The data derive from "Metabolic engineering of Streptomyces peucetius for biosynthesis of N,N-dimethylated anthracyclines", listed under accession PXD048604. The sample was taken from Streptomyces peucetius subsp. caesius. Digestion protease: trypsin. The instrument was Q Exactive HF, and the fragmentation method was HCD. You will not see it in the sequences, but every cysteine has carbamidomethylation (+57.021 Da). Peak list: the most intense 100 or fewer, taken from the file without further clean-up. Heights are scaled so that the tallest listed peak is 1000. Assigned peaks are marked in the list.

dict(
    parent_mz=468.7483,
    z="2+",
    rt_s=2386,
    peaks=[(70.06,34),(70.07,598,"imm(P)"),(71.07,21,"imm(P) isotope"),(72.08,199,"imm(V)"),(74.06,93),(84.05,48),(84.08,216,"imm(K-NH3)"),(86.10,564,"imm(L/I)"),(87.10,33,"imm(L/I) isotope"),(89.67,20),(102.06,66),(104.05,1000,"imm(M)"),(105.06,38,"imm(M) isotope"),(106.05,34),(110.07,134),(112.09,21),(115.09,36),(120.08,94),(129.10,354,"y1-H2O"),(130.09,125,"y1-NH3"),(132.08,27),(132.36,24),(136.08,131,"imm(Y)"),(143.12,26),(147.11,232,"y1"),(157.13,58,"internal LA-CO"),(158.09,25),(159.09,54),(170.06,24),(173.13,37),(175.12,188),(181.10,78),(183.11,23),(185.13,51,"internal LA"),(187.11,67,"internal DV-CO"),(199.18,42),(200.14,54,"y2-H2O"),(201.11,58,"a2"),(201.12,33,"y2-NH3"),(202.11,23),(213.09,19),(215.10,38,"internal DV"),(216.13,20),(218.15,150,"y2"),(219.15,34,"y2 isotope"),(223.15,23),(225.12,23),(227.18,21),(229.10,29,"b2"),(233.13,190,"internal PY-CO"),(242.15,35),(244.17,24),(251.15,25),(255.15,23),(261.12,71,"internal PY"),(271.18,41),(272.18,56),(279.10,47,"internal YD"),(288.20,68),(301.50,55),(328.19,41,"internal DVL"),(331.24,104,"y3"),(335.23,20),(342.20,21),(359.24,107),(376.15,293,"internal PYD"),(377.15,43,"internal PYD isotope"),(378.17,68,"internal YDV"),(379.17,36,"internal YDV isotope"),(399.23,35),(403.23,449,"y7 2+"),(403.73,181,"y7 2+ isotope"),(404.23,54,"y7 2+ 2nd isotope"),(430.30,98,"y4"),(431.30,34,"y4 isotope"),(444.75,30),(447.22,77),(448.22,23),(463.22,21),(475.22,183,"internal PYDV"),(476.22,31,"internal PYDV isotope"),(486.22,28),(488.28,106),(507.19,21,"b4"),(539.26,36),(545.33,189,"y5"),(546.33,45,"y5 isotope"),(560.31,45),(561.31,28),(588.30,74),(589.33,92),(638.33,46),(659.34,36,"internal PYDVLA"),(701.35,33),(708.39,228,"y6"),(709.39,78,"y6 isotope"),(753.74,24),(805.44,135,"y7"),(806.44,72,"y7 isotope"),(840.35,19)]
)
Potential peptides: {"MPYDVLAK": 0.99}
Modifications: none | Elemental formula: C43H69N9O12S | Error: +3.6 ppm | Explained intensity: 74% | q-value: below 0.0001 | From protein: GMP synthase [glutamine-hydrolyzing] (guaA, A0ABY6IA81) | Location: 489-496 | Species: Streptomyces peucetius | Order taken from the database: none
Likely co-fragmented peptide: SKLQEDLTEAIR, charge 3, m/z 468.26; its peaks: y1 175.12, b2 216.13, y2 288.20, y3 359.24, y4 488.28, y5 589.33, b6 701.35